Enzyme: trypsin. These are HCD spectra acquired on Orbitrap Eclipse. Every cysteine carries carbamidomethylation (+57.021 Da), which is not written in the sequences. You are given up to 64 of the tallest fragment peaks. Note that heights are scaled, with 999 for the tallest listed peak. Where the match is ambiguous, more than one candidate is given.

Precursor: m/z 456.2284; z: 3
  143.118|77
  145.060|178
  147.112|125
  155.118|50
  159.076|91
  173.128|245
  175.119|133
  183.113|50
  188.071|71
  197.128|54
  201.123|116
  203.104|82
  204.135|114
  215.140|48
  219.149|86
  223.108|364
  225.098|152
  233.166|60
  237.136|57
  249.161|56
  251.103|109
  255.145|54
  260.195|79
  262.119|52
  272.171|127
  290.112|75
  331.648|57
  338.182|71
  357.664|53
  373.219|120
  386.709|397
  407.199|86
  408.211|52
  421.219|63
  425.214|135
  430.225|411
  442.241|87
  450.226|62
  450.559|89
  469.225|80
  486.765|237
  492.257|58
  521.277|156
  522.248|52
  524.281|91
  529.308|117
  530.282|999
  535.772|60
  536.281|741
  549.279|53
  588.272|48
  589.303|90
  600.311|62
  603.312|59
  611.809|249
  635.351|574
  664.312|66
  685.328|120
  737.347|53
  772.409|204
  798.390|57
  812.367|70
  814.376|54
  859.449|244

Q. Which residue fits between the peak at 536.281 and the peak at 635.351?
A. Difference 99.070, in line with valine (V) (residue mass 99.068).

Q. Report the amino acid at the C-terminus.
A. Arginine (R).

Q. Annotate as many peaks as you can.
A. b2 (145.06), int. SL-CO (173.13), y1 (175.12), int. SL-H2O (183.11), int. SL (201.12), int. SY-CO (223.11), int. SH (225.10), int. HV (237.14), int. SY (251.10), y2-NH3 (255.15), y2 (272.17), b3-H2O (290.11), int. LSH (338.18), b7-H2O++ (357.66), y3 (373.22), y6++ (386.71), b8-H2O++ (407.20), y10+++ (408.21), y7-H2O++ (421.22), int. SLSH (425.21), y7++ (430.23), prec-H2O+++ (450.23), prec-NH3+++ (450.56), y8++ (486.77), y9-H2O++ (521.28), y9++ (530.28), y4 (536.28), y10++ (611.81), y5 (635.35), y6 (772.41), y7 (859.45)

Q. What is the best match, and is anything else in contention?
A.
#1 GSYSLSHVYTPR	confident